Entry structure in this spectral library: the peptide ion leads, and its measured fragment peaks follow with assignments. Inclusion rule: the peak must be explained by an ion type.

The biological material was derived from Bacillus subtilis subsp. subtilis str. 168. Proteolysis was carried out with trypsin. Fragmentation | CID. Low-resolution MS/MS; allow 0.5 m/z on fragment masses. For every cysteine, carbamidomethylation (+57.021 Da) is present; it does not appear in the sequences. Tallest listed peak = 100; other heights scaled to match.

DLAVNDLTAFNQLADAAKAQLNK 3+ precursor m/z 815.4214
300.11,6 (b3)
399.20,4 (b4)
513.30,3 (b5)
693.03,4 (y13++)
715.85,3 (y20+++)
724.40,2 (b7-NH3)
739.77,10 (y21+++)
741.54,3 (b7)
766.64,21 (y14++)
802.19,26 (y15++)
852.72,34 (y16++)
909.25,16 (y17++)
913.66,2 (b9)
966.83,21 (y18++)
1023.85,100 (y19++)
1073.35,35 (y20++)
1108.93,26 (y21++)
Estimated confidence: very high

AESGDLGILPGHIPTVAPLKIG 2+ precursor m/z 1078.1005
527.51,10 (y5)
598.55,12 (y6)
630.45,5 (b7)
725.47,18 (b8-H2O)
743.40,16 (b8)
798.62,6 (y8)
838.59,15 (b9-H2O)
839.55,6 (b9-H2O M+1)
848.83,21 (y17++)
856.68,14 (b9)
895.75,40 (y9)
896.70,20 (y9 M+1)
1008.73,6 (y10)
1040.97,44 (b21++)
1145.77,9 (y11)
1147.67,8 (b12)
1148.74,7 (b12 M+1)
1260.88,44 (b13)
1261.87,23 (b13 M+1)
1299.97,100 (y13)
1300.91,58 (y13 M+1)
1413.14,37 (y14)
1414.14,24 (y14 M+1)
1557.98,17 (b16)
1559.09,14 (b16 M+1)
1583.17,10 (y16)
1584.16,8 (y16 M+1)
1629.02,32 (b17)
1630.09,21 (b17 M+1)
Estimated confidence: very high

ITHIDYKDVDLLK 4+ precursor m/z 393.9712
373.34,4 (y3)
453.77,4 (y11+++)
487.60,100 (y12+++)
497.51,27 (y8++)
555.06,5 (y9++)
601.07,4 (b10++)
611.63,3 (y10++)
657.65,6 (b11++)
702.47,1 (y6)
Estimated confidence: very high